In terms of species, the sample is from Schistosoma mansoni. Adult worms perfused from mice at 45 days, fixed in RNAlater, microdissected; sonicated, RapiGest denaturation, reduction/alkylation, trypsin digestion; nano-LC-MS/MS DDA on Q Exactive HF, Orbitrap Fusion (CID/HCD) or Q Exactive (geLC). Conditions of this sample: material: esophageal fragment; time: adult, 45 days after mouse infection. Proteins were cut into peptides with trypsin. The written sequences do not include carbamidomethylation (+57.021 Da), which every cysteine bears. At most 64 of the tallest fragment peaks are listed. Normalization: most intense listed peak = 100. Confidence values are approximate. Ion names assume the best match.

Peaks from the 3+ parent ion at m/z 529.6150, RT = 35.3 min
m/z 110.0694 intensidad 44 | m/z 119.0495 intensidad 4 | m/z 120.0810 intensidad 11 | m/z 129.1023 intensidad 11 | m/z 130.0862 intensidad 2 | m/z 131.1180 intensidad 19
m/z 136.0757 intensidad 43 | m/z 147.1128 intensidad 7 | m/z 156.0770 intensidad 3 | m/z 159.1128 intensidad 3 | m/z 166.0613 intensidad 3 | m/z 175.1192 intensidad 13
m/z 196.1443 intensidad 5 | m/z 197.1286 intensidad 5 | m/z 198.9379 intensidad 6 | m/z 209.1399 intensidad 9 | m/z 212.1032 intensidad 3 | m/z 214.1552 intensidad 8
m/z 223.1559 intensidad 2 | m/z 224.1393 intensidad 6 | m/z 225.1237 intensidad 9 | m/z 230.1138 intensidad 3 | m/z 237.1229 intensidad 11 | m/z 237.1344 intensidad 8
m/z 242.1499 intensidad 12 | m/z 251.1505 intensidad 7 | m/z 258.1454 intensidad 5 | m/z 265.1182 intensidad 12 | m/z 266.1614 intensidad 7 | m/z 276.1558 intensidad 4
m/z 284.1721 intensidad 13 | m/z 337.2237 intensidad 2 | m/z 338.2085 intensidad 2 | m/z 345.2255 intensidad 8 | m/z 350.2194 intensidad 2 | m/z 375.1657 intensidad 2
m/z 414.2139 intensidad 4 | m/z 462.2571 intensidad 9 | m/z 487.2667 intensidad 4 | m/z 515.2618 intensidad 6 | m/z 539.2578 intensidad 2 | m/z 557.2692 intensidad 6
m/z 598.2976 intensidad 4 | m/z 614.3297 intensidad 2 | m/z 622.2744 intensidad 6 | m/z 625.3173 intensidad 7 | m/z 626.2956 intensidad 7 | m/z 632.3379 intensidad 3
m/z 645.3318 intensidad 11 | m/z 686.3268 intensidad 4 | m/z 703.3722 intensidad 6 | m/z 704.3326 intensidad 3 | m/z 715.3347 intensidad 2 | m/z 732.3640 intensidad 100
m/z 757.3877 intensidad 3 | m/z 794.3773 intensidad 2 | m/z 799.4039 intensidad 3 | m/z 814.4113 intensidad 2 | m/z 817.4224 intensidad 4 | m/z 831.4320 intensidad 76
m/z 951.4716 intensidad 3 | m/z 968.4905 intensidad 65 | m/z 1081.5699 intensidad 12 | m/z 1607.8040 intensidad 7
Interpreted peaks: 110.0694 -> immonium H, 136.0757 -> immonium Y, 175.1192 -> y1, 209.1399 -> internal HV-CO, 212.1032 -> internal QT-H2O, 214.1552 -> a2, 223.1559 -> internal IH-CO, 224.1393 -> b2-H2O, 225.1237 -> b2-NH3, 230.1138 -> internal QT, 237.1229 -> internal TY-CO, 237.1344 -> internal HV, 242.1499 -> b2, 251.1505 -> internal IH, 265.1182 -> internal TY, 345.2255 -> y3, 350.2194 -> internal IHV, 414.2139 -> internal YIH, 515.2618 -> internal TYIH, 645.3318 -> y6, 715.3347 -> y7-NH3, 732.3640 -> y7, 814.4113 -> y8-NH3, 831.4320 -> y8, 951.4716 -> y9-NH3, 968.4905 -> y9, 1081.5699 -> y10
Candidates: {"IQTYIHVSNGEAVR": 0.99}
Chemical formula: C69H111N21O22 | Calculated monoisotopic mass: 1585.8213 Da | Error: +1.2 ppm | Share of listed intensity explained: 71% | Backbone bonds with an ion: 8 of 13 | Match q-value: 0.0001